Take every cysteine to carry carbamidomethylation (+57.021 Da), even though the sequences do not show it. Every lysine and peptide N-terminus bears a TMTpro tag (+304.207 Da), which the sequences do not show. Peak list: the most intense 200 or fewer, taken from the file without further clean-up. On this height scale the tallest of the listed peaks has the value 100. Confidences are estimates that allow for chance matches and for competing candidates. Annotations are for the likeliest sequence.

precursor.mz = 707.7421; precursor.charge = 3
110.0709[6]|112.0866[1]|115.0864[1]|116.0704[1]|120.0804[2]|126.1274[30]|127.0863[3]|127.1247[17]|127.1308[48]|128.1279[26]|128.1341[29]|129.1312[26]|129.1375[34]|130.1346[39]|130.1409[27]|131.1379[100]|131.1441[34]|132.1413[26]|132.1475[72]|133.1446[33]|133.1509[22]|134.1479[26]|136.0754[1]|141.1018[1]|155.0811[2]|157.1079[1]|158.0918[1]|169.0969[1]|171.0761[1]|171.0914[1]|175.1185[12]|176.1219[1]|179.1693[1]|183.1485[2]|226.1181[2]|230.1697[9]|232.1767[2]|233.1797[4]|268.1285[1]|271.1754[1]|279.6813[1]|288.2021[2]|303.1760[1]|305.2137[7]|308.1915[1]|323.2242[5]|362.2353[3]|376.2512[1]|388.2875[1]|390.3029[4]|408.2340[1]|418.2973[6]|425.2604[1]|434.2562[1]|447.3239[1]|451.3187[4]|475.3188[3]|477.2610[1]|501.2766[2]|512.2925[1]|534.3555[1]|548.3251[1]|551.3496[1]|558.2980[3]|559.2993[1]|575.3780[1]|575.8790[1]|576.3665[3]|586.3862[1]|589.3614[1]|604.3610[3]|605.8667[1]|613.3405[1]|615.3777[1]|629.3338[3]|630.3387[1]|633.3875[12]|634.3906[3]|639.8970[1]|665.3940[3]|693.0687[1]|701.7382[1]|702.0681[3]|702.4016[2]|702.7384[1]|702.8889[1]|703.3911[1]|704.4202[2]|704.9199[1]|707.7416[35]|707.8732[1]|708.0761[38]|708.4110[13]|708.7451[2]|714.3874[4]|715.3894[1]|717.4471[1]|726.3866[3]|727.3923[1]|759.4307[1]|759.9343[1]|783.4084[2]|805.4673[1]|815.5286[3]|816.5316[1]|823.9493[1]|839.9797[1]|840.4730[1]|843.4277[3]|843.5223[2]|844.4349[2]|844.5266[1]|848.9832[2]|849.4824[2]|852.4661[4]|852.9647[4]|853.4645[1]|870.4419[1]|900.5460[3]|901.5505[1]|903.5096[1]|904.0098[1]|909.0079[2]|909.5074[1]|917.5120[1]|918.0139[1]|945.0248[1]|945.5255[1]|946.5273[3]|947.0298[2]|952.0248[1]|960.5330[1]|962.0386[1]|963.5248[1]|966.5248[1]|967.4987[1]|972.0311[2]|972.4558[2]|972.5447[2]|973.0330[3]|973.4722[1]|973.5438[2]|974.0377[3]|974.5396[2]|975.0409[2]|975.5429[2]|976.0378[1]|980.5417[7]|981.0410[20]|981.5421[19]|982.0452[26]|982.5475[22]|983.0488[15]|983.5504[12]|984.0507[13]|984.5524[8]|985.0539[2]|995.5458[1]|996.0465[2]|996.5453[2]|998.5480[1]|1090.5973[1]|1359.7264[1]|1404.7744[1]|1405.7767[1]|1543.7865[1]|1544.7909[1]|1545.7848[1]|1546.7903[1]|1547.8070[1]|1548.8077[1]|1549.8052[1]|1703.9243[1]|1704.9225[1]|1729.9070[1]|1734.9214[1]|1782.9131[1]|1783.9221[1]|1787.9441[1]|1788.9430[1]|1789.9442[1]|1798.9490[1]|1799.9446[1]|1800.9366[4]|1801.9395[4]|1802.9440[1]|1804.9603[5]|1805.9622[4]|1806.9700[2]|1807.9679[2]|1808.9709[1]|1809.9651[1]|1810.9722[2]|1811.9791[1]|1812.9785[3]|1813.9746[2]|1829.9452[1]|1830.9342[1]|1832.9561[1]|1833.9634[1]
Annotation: 110.0709 immonium H, 112.0866 immonium R-NH3, 126.1274 reporter ion, 127.1247 reporter ion, 127.1308 reporter ion, 128.1279 reporter ion, 128.1341 reporter ion, 129.1312 reporter ion, 129.1375 reporter ion, 130.1346 reporter ion, 130.1409 reporter ion, 131.1379 reporter ion, 131.1441 reporter ion, 132.1413 reporter ion, 132.1475 reporter ion, 133.1446 reporter ion, 133.1509 reporter ion, 134.1479 reporter ion, 157.1079 y1-H2O, 158.0918 y1-NH3, 175.1185 y1, 176.1219 y1 M+1, 271.1754 y2-NH3, 288.2021 y2, 305.2137 tag ion, 390.3029 a1, 408.2340 y3-NH3, 418.2973 b1, 425.2604 y3, 447.3239 a2, 475.3188 b2, 512.2925 y4, 575.3780 b5^2, 575.8790 b5^2 M+1, 576.3665 a3, 604.3610 b3, 613.3405 y5, 639.8970 b6^2, 701.7382 precursor-H2O^3, 702.0681 precursor-NH3^3, 702.4016 precursor-NH3^3 M+1, 702.7384 precursor-NH3^3 M+2, 702.8889 y9^2, 703.3911 y9^2 M+1, 704.4202 b7^2, 704.9199 b7^2 M+1, 707.7416 precursor^3, 708.0761 precursor^3 M+1, 708.4110 precursor^3 M+2, 708.7451 precursor^3 M+3, 714.3874 y6, 715.3894 y6 M+1, 717.4471 b4, 759.4307 y10^2, 759.9343 y10^2 M+1, 805.4673 b9^2, 823.9493 y11^2, 839.9797 b10-H2O^2, 843.4277 y7, 844.4349 y7 M+1, 848.9832 b10^2, 849.4824 b10^2 M+1, 852.4661 y12^2, 852.9647 y12^2 M+1, 853.4645 y12^2 M+2, 917.5120 b11^2, 918.0139 b11^2 M+1, 1404.7744 y9, 1405.7767 y9 M+1, 1703.9243 y12, 1704.9225 y12 M+1
Hits: {"IGEIKEETTSHLR": "99%"}
Modified residues: only the fixed ones
Theoretical neutral mass: 2120.2087 Da
Precursor error: -2.0 ppm
Matched intensity: 69%

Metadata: Species: Homo sapiens. Digestion was done with trypsin. Setup: Orbitrap Exploris 480, HCD.